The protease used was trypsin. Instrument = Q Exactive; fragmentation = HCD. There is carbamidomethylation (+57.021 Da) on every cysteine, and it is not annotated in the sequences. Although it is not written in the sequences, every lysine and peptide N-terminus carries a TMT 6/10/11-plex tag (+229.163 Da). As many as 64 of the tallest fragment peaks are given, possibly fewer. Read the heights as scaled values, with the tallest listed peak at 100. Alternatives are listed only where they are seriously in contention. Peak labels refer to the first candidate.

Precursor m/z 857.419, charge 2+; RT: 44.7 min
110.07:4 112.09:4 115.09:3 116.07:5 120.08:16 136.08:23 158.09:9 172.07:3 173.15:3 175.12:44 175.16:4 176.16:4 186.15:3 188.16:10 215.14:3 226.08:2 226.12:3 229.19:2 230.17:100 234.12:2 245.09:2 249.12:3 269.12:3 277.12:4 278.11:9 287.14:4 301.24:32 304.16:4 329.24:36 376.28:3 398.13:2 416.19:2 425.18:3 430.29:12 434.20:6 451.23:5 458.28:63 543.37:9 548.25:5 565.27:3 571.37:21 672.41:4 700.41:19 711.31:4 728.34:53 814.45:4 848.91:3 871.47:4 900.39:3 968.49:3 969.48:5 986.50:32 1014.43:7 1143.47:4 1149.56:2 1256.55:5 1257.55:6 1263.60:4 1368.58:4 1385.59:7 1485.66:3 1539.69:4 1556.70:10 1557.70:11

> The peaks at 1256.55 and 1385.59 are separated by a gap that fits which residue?
Difference 129.04, in line with glutamate (E) (residue mass 129.04).

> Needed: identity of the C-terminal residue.
R = arginine.

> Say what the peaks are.
y1 +R 175.12
y2 +E 304.16
y3 +F 451.23
y4 +N 565.27
y5 +Y 728.34
y7 +GD 900.39
y8 +N 1014.43
y9 +E 1143.47
y10 +I 1256.55
y11 +E 1385.59
b1 +V 329.24
b2 +E 458.28
b3 +I 571.37
b4 +E 700.41
b5 +N 814.45
b6 +G 871.47
b7 +D 986.50
b8 +Y 1149.56
b9 +N 1263.60
y1-NH3 158.09
y2-NH3 287.14
y3-NH3 434.20
y4-NH3 548.25
y5-NH3 711.31
y11-NH3 1368.58
b7-H2O 968.49
b7-NH3 969.48
a1 301.24
a2 430.29
a3 543.37
a4 672.41
precursor-NH3 2+ 848.91
int(NG) 172.07
int(FE-CO) 249.12
int(FE) 277.12
int(YN) 278.11
int(YNF) 425.18
immonium R-NH3 112.09
immonium F 120.08
immonium Y 136.08
intact tag 230.17
y10 13C 1257.55

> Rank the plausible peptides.
VEIENGDYNFER
Est. probability: 0.99